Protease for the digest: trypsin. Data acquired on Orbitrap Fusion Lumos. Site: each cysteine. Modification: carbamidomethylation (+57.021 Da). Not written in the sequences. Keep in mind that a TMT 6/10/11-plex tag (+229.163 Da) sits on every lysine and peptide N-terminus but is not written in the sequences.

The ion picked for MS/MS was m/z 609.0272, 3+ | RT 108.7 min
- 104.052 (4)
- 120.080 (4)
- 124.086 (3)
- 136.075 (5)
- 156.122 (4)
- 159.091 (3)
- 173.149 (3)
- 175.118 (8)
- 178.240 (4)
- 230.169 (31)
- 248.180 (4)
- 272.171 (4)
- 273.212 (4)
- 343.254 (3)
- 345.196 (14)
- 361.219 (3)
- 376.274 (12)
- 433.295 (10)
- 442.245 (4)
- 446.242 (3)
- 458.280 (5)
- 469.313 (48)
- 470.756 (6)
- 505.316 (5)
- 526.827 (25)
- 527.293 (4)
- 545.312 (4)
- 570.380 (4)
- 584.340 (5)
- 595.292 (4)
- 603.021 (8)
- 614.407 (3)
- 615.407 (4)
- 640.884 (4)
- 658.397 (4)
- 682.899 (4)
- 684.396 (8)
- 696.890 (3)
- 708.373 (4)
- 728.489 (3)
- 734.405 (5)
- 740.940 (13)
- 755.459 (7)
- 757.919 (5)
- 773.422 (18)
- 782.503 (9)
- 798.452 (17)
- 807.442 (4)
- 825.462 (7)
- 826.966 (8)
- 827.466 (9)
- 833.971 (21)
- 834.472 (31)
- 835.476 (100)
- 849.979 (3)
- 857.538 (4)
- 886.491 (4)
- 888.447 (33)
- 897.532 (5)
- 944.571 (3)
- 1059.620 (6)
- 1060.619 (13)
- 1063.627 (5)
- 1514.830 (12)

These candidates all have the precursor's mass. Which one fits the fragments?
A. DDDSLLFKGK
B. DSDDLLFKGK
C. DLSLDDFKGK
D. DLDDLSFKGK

Option: C; peptide: DLSLDDFKGK.

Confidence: firm, 99%
Fragment matches:
m/z 376.274: y1 +K
m/z 433.295: y2 +G
m/z 469.313: y4^2 +FK
m/z 526.827: y5^2 +D
m/z 584.340: y6^2 +D
m/z 640.884: y7^2 +L
m/z 684.396: y8^2 +S
m/z 740.940: y9^2 +L
m/z 345.196: b1 +D
m/z 458.280: b2 +L
m/z 545.312: b3 +S
m/z 658.397: b4 +L
m/z 773.422: b5 +D
m/z 888.447: b6 +D
m/z 696.890: b8^2 +FK
m/z 603.021: p-H2O^3
m/z 120.080: Imm-F
m/z 230.169: tag ion